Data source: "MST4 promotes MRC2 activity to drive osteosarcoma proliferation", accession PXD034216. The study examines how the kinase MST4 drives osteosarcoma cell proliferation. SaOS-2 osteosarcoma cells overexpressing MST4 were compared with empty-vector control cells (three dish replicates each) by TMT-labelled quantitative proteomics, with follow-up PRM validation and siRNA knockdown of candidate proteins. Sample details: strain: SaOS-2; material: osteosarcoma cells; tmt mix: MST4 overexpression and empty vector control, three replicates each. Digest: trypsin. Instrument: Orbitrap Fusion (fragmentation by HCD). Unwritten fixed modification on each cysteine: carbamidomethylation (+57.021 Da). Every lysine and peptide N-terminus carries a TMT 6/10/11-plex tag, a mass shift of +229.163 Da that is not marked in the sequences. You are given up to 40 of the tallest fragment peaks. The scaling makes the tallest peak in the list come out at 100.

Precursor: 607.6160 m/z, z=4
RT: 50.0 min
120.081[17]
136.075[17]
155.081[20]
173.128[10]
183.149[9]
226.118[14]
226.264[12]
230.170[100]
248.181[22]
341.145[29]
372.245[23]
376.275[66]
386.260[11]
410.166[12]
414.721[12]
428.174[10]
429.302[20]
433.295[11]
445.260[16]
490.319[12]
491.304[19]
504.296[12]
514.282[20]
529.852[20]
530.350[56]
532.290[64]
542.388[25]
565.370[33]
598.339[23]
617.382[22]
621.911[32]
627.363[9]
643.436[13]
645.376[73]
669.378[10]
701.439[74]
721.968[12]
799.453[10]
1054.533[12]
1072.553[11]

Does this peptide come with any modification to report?
No, there is none to report.

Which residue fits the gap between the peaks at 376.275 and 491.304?
Observed 115.029, residue mass 115.027, matched to aspartate (D).

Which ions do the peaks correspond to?
internal-PG = 155.081 | internal-PGA = 226.118 | whole tag = 230.170 | internal-PGAD = 341.145 | y1 = 376.275 | internal-PGADS = 428.174 | internal-AK = 429.302 | b2 = 445.260 | y2 = 491.304 | a3 = 504.296 | b3-18 = 514.282 | y5^2 = 529.852 | b3 = 532.290 | internal-LAK = 542.388 | y6^2 = 565.370 | a4 = 617.382 | y7^2 = 621.911 | b4-18 = 627.363 | b4 = 645.376 | y4 = 701.439 | y9^2 = 721.968 | b6 = 799.453 | b9-18 = 1054.533 | b9 = 1072.553

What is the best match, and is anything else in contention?
SQSLPGADSLLAKPIDK [99%]

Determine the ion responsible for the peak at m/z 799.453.
The peak at m/z 799.453 is the ion b6, which here means the first 6 residues (SQSLPG), charge 1+.

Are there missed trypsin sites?
Zero.

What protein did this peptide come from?
Transformation/transcription domain-associated protein (TRRAP, Q9Y4A5), residues 2075 to 2091.